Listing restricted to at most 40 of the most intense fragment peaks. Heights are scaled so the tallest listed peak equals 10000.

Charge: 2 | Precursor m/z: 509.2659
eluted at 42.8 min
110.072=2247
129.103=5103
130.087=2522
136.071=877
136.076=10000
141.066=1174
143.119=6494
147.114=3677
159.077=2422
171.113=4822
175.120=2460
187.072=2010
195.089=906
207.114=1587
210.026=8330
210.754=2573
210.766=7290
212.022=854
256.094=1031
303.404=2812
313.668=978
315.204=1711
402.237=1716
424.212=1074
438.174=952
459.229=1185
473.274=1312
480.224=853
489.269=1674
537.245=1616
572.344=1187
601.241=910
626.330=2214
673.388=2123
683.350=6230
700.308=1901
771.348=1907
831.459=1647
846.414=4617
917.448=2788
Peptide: GESATVASPAK - 0.99
Mods: none
Molecular formula: C42H72N12O17
Calculated monoisotopic mass: 1016.5138 Da
Error: +3.3 ppm
Fragment annotation:
- 147.11: y1
- 315.20: y3
- 402.24: y4
- 473.27: y5
- 572.34: y6
- 673.39: y7
- 831.46: y9
- 187.07: b2
- 129.10: y1-H2O
- 130.09: y1-NH3
- 256.09: b3-H2O
- 159.08: a2
Probable second peptide in the scan: VAYGHENVK, charge 2, m/z 508.76; its peaks: b2 171.11, y4 489.27, y5 626.33, y6 683.35, b7 771.35, y7 846.41, y8 917.45

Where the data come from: The biological material was derived from Drosophila melanogaster. The protein sample was treated with trypsin for digestion. The fragments were produced by HCD.